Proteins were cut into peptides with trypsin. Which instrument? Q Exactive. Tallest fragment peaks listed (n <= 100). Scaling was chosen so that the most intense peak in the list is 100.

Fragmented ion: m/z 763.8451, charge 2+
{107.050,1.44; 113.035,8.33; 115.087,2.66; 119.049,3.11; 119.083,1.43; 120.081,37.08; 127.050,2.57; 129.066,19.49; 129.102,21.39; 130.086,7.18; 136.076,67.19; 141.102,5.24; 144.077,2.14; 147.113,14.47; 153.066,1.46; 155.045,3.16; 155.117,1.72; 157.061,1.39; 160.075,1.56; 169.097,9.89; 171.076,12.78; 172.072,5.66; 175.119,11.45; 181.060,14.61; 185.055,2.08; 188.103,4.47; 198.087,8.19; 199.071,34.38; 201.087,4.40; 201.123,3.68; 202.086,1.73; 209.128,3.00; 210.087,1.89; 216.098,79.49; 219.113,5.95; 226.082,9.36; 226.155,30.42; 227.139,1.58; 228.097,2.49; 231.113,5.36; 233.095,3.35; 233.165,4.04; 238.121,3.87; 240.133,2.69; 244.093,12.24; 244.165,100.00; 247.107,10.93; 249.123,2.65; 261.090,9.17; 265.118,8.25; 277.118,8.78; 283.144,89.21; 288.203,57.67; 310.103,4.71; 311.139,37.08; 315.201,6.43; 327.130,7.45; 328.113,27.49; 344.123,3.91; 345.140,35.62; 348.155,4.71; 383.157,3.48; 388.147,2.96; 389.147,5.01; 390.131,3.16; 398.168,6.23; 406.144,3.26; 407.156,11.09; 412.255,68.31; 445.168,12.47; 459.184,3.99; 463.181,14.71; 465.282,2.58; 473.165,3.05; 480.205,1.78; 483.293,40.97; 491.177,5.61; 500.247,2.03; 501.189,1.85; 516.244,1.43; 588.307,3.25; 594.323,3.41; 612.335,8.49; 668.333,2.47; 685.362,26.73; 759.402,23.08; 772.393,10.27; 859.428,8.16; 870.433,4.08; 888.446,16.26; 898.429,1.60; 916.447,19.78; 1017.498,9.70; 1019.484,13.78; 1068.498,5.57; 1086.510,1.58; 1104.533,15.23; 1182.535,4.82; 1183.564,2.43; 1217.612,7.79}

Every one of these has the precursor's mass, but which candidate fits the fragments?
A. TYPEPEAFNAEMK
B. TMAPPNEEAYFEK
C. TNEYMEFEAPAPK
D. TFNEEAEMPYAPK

Best fit: C
Ion types: b and y; matched: 2 for A, 2 for B, 11 for C and 4 for D.

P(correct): 99%
Labelled peaks:
imm. F: 120.08
y1-H2O: 129.10
y1-NH3: 130.09
imm. Y: 136.08
int(AP-CO): 141.10
y1: 147.11
int(AP): 169.10
a2: 188.10
b2-H2O: 198.09
b2-NH3: 199.07
int(EA): 201.09
b2: 216.10
int(NE-H2O): 226.08
y2-H2O: 226.16
y2-NH3: 227.14
int(ME-CO): 233.10
int(APA): 240.13
int(NE): 244.09
y2: 244.17
int(EF-CO): 249.12
int(ME): 261.09
int(EF): 277.12
y3: 315.20
b3-H2O: 327.13
b3-NH3: 328.11
b3: 345.14
int(FEA): 348.16
int(NEY-H2O): 389.15
int(NEY): 407.16
y4: 412.26
y5: 483.29
b4-NH3: 491.18
y6-H2O: 594.32
y6: 612.34
y7: 759.40
y8-H2O: 870.43
y8: 888.45
y9: 1019.48